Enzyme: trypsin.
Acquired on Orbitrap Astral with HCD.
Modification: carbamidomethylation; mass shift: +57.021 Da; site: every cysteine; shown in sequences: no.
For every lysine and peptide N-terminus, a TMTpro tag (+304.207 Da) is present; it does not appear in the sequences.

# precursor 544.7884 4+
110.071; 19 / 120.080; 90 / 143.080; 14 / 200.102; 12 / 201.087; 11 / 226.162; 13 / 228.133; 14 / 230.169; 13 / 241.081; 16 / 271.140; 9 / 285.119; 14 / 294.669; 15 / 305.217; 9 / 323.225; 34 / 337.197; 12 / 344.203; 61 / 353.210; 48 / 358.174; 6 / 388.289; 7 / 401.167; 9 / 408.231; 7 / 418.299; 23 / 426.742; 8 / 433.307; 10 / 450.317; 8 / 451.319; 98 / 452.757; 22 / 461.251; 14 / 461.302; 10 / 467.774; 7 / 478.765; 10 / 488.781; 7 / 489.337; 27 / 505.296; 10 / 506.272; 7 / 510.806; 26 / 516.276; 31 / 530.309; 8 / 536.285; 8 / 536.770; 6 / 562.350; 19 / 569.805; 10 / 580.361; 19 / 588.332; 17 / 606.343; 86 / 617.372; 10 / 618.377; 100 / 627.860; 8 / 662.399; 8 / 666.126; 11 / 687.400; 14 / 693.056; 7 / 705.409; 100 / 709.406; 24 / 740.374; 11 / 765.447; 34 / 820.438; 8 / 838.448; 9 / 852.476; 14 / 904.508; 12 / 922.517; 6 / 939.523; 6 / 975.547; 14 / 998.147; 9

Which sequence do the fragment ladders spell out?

The neutral mass calculated from the precursor m/z 544.7884 and charge 4+ is 2175.124 Da.

y ions, from the C-terminus, starting at water plus a proton (19.018):
y1 451.319: +432.301 = K(+304.21)
y2 580.361: +129.042 = E
y3 709.406: +129.045 = E
y4 838.448: +129.042 = E
Gap between the last y ion and the whole peptide (MH+): 1337.68 = unidentified residues

We read the b series from the N-terminus, starting from a proton (1.007):
b1 418.299: +417.292 = L/I with the terminal +304.21
b2 489.337: +71.038 = A
b3 618.377: +129.040 = E
b4 765.447: +147.070 = F
b5 852.476: +87.029 = S
b6 939.523: +87.047 = S

Given the precursor mass, the b ion at 939.523 and the y ion at 838.448 break bonds that are 399.17 apart: unidentified residues

That gives LAEFSS<gap 399.17>EEEK; these steps do not settle the rest. L stands for leucine or isoleucine, which have the same mass.

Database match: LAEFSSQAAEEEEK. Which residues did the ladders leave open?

QAAE accounts for the 399.17 gap (calc. 399.175).
Calculated mass 2175.119 Da; observed 2175.124 Da.

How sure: very strong, 99%
Fragment assignments: 451.319 = y1, 226.162 = y1^2, 580.361 = y2, 709.406 = y3, 838.448 = y4, 418.299 = b1, 489.337 = b2, 618.377 = b3, 765.447 = b4, 852.476 = b5, 939.523 = b6, 433.307 = y1-H2O, 562.350 = y2-H2O, 820.438 = y4-H2O, 271.140 = internal-QAA, 358.174 = internal-SQAA, 401.167 = internal-AAEE, 120.080 = immonium F, 305.217 = cleaved tag